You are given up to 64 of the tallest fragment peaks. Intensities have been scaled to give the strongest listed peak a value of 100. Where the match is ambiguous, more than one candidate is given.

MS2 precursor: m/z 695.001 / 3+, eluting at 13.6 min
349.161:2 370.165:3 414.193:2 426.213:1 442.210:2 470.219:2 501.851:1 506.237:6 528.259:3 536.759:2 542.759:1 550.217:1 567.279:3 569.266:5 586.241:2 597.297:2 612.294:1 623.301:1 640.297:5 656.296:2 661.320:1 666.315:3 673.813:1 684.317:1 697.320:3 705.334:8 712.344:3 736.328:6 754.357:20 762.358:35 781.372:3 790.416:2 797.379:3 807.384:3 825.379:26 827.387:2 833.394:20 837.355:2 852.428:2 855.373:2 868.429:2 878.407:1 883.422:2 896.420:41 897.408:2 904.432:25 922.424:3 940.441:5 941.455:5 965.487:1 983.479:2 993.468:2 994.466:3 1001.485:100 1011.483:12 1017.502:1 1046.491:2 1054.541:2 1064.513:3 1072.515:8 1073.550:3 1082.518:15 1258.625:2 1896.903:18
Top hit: SVPSGGAGAAAGGAAPAAGGAAEETK, high, 90%
PTMs: none
Monoisotopic mass: 2081.9978 Da
Matched intensity: 59%
Bonds covered: 11 of 25
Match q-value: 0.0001
From protein: 60S acidic ribosomal protein P2 (PDIGIT_LOCUS2329, A0A9W4U5P8)
Position in protein: 64-89
Protein's organism: Periconia digitata
Cleavage: one end was not made by the enzyme
Labelled peaks: y4 at 506.237 | y12^2 at 536.759 | b9-H2O at 666.315 | b9 at 684.317 | y7 at 705.334 | y8 at 762.358 | y9 at 833.394 | b12 at 883.422 | y10 at 904.432 | b13-H2O at 922.424 | b13 at 940.441 | y11-H2O at 983.479 | b14-H2O at 993.468 | y11 at 1001.485 | b14 at 1011.483 | b15-H2O at 1064.513 | y12 at 1072.515 | b15 at 1082.518 | y24 at 1896.903

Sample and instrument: organism=Periconia digitata. The sample: strain: Y3 (CNCM I-4278); material: mycelium. The digest was prepared with trypsin. MS instrument: timsTOF Pro.